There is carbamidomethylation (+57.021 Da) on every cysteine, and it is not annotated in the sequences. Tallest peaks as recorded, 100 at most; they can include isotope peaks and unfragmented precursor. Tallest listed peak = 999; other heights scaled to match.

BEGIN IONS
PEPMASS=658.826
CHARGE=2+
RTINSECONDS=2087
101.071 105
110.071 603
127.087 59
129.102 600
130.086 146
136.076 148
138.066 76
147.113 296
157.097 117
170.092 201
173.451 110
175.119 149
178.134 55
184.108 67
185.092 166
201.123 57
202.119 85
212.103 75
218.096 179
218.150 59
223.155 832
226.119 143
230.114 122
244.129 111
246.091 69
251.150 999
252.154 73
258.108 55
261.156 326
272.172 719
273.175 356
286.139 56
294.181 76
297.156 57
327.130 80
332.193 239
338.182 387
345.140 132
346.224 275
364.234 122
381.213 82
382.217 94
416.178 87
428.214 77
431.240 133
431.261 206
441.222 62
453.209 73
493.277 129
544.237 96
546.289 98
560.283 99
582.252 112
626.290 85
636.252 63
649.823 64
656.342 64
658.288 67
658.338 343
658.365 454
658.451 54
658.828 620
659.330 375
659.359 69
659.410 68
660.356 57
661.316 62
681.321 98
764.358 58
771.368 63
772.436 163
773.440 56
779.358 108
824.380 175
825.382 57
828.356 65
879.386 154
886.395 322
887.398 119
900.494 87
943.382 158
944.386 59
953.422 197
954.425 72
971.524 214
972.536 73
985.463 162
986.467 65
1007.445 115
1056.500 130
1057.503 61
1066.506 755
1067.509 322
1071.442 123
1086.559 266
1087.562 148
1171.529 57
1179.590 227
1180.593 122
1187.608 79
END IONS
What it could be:
- HLLEYDDVANK	firm, 99%
Modifications: none
Calculated mass: 1315.6408 Da
Matched intensity: 54%
Neutral mass: 1315.637 Da
Identified fragments: {"147.11": "y1", "261.16": "y2", "332.19": "y3", "431.26": "y4", "546.29": "y5", "661.32": "y6", "824.38": "y7", "953.42": "y8", "1066.51": "y9", "1179.59": "y10", "251.15": "b2", "364.23": "b3", "493.28": "b4", "656.34": "b5", "771.37": "b6", "886.40": "b7", "985.46": "b8", "1056.50": "b9", "129.10": "y1-H2O", "130.09": "y1-NH3", "244.13": "y2-NH3", "346.22": "b3-H2O", "223.16": "a2", "649.82": "p-H2O^2", "658.83": "p^2", "286.14": "int(DVA)", "110.07": "immonium H", "136.08": "immonium Y", "252.15": "b2 isotope", "659.33": "p^2 isotope", "825.38": "y7 isotope", "887.40": "b7 isotope", "954.43": "y8 isotope", "986.47": "b8 isotope", "1057.50": "b9 isotope", "1067.51": "y9 isotope", "1180.59": "y10 isotope"}
Another precursor seems to contribute: NMQDM[+15.9949]VEDYR/2 at m/z 658.77, with y1 175.12, b2 246.09, y2 338.18, y3 453.21, y4 582.25, y5 681.32, y6 828.36, y7 943.38, y8 1071.44

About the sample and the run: The study covers Sulfurospirillum multivorans and Sulfurospirillum cavolei NBRC 109482. Experimental condition: material: cells; extract: crude extract, short SDS gel cleanup. Protease used: trypsin. Which instrument and fragmentation? Orbitrap Fusion and HCD.